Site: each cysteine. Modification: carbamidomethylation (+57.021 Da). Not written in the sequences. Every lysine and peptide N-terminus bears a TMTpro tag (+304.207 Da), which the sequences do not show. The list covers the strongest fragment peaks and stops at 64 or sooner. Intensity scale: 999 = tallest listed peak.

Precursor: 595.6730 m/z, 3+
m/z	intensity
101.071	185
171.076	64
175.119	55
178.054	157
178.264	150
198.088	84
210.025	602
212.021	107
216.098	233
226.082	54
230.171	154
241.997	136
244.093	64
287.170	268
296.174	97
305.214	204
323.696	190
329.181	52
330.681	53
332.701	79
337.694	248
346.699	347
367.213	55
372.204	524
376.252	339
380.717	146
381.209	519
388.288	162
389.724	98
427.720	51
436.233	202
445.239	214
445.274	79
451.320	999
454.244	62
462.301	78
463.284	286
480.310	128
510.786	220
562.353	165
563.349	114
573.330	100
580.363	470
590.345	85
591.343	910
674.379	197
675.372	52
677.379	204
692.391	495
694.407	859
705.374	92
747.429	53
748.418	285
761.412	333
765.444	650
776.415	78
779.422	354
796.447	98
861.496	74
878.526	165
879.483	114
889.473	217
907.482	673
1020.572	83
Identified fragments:
- 451.320: y1
- 591.343: b3
- 694.407: y3
- 907.482: b6
- 765.444: y4
- 692.391: b4
- 580.363: y2
- 779.422: b5
- 376.252: b1
- 761.412: b5-H2O
- 463.284: b2
- 748.418: y4-NH3
- 216.098: internal SQ
- 889.473: b6-H2O
- 305.214: intact tag
- 677.379: y3-NH3
- 674.379: b4-H2O
- 101.071: imm(Q)
- 878.526: y5
- 562.353: y2-H2O
- 879.483: a6
- 563.349: a3
- 573.330: b3-H2O
- 198.088: internal SQ-H2O
- 1020.572: b7
- 445.274: b2-H2O
- 861.496: y5-NH3
- 244.093: internal NE
- 226.082: internal NE-H2O
- 747.429: y4-H2O
- 329.181: internal SQL
Sequences that fit:
1) ASQTSQLANEK, 0.99
PTMs: only the fixed ones; Molecular formula: C63[13C]14H131N17[15N]4O26; Calculated mass: 1783.9925 Da; Precursor error: +2.6 ppm; Matched intensity: 62%; Bonds covered: 10 of 10; From protein: Rho-associated protein kinase 1 (Rock1, P70335); Protein positions: 529-539; Protein's organism: Mus musculus; Measured neutral mass: 1783.997 Da

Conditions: Sample organism: Mus musculus. The sample: material: heart. enzyme=trypsin. MS instrument: Orbitrap Fusion Lumos | fragmentation: HCD.